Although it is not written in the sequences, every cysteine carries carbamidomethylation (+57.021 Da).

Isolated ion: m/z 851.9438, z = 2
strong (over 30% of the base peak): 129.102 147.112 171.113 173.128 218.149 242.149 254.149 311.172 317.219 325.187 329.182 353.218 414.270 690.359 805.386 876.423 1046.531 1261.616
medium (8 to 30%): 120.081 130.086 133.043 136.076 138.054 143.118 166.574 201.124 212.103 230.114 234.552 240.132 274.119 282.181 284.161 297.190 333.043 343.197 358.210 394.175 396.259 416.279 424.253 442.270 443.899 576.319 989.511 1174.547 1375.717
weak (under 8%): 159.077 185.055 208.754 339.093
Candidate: VAASISQGLADNCVVAK
Assignment confidence: 0.99
PTMs: only the fixed ones
Calculated monoisotopic mass: 1701.8720 Da
Protein: threonine--tRNA ligase (TRIADDRAFT_50865, B3S7Z1)
Order not shown by the fragments: V1-A2, S6-Q7, C13-V14
Assignments:
mz,ion
129.102,y1-H2O
130.086,y1-NH3
133.043,imm C(cam)
143.118,a2
147.112,y1
159.077,int(AS)
171.113,b2
201.124,y2-NH3
212.103,int(AAS-H2O)
218.149,y2
230.114,int(AAS)
242.149,b3
311.172,b4-H2O
317.219,y3
329.182,b4
343.197,int(AASI)
414.270,a5
424.253,b5-H2O
442.270,b5
576.319,y5
690.359,y6
805.386,y7
876.423,y8
989.511,y9
1046.531,y10
1261.616,y12

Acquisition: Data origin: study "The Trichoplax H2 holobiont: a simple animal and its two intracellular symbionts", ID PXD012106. This one is from Trichoplax sp. H2. Conditions of this sample: material: whole animals. The proteins were cleaved with trypsin. MS2 spectra: HCD, acquired on Q Exactive.